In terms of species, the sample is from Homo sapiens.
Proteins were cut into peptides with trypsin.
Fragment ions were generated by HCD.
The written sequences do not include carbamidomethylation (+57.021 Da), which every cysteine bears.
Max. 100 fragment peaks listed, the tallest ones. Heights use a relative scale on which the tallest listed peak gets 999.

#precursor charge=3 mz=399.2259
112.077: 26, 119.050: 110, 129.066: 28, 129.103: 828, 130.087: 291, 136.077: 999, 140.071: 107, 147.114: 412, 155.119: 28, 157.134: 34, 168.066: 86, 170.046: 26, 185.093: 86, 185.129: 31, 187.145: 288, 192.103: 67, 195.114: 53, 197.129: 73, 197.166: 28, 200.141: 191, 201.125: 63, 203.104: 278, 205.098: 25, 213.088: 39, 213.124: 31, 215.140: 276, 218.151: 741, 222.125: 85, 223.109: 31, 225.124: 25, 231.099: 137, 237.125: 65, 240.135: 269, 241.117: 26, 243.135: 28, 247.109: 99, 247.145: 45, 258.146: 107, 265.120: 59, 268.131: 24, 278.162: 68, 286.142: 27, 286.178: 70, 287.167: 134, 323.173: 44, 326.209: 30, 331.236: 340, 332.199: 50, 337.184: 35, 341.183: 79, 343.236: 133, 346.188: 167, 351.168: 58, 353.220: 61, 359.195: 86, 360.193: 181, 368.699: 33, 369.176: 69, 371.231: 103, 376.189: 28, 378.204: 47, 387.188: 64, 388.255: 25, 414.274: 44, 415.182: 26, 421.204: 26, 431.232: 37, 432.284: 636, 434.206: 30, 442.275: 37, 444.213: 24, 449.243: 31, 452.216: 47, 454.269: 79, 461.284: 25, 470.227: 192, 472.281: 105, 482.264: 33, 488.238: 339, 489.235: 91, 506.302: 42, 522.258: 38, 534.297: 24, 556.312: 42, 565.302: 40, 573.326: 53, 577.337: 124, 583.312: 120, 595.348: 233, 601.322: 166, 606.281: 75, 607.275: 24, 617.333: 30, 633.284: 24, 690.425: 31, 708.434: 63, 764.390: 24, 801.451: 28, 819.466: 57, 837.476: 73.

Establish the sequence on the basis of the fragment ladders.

Precursor (3+) at m/z 399.2259: neutral mass 1194.656 Da.

Starting from water plus a proton (19.018), the y series reads from the C-terminus:
y1 147.114: +128.096 = K
y2 218.151: +71.037 = A
y3 331.236: +113.085 = L/I
y4 432.284: +101.048 = T
y5 595.348: +163.064 = Y
y6 708.434: +113.086 = L/I
y7 837.476: +129.042 = E
Spacing between the final y ion and MH+: 358.19 = a gap that this step does not resolve

b series read N-terminus first; origin at a proton (1.007):
b2 231.099: +230.092 = perhaps E + T, or M + V (order unknown)
b3 359.195: +128.096 = K
b4 488.238: +129.043 = E
b5 601.322: +113.084 = L/I
b6 764.390: +163.068 = Y

These singly charged ions give only part of the sequence: [gap 230.092]KELYTLAK. Mass does not tell L from I, so L stands for either.

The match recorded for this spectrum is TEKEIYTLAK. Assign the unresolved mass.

- TE: calculated 230.090, observed 230.092
Whole peptide: calculated 1194.650 Da, measured 1194.656.

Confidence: 0.99
Fragment assignments: 129.103 = y1-18; 130.087 = y1-17; 136.077 = imm. Y; 147.114 = y1; 157.134 = internal LA-28; 185.129 = internal LA; 187.145 = internal TL-28; 197.129 = internal TL-18; 200.141 = y2-18; 201.125 = y2-17; 203.104 = a2; 213.088 = b2-18; 215.140 = internal TL; 218.151 = y2; 225.124 = internal EI-18; 231.099 = b2; 237.125 = internal YT-28; 240.135 = internal EK-18; 243.135 = internal EI; 247.109 = internal YT-18; 258.146 = internal EK; 265.120 = internal YT; 286.178 = internal TLA; 331.236 = y3; 341.183 = b3-18; 353.220 = internal KEI-18; 359.195 = b3; 360.193 = internal IYT-18; 369.176 = internal EKE-18; 371.231 = internal KEI; 378.204 = internal IYT; 387.188 = internal EKE; 414.274 = y4-18; 432.284 = y4; 449.243 = internal YTLA; 470.227 = b4-18; 488.238 = b4; 534.297 = internal KEIY; 573.326 = a5; 577.337 = y5-18; 583.312 = b5-18; 595.348 = y5; 601.322 = b5; 690.425 = y6-18; 708.434 = y6; 764.390 = b6; 819.466 = y7-18; 837.476 = y7